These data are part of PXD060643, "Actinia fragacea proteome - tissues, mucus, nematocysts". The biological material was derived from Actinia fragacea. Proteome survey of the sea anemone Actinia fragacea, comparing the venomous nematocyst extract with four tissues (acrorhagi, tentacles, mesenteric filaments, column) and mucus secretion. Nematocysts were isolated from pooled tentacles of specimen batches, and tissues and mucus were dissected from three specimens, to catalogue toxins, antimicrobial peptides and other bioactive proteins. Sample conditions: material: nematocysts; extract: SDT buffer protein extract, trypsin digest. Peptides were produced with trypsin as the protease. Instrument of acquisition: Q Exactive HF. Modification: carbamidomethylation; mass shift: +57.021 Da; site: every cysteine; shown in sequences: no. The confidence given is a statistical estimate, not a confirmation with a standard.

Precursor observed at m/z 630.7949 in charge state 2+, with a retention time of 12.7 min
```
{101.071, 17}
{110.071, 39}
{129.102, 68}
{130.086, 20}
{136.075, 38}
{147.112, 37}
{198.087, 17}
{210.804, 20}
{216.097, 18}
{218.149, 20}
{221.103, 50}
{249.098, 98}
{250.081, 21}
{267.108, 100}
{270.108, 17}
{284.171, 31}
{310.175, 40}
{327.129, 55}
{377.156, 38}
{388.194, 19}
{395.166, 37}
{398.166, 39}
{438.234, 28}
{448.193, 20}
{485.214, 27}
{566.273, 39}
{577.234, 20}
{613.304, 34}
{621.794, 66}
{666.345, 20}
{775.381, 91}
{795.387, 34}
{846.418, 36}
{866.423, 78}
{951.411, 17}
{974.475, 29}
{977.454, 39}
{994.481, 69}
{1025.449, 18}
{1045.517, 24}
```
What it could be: none found